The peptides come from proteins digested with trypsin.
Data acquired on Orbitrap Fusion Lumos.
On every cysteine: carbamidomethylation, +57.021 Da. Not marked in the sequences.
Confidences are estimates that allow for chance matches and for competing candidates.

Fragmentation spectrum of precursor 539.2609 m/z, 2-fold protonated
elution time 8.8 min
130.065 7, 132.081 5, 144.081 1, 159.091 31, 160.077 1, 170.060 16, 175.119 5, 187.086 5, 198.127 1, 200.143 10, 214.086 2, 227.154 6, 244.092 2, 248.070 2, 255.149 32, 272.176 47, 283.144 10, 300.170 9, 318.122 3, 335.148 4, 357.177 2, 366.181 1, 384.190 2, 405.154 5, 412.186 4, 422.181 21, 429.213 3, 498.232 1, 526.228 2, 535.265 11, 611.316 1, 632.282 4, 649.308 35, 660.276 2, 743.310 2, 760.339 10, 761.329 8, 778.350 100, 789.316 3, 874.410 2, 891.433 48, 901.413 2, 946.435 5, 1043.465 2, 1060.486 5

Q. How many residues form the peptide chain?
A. It contains 8 residues.

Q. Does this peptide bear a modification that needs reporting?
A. Negative.

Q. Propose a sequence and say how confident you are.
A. WLENISCR
Est. probability: 0.99

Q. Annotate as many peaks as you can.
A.
* 175.119 = y1
* 335.148 = y2
* 422.181 = y3
* 535.265 = y4
* 649.308 = y5
* 778.350 = y6
* 891.433 = y7
* 300.170 = b2
* 429.213 = b3
* 318.122 = y2-NH3
* 405.154 = y3-NH3
* 632.282 = y5-NH3
* 760.339 = y6-H2O
* 761.329 = y6-NH3
* 874.410 = y7-NH3
* 526.228 = b4-NH3
* 272.176 = a2
* 244.092 = int(EN)
* 248.070 = int(SC)
* 357.177 = int(LEN)
* 159.091 = imm(W)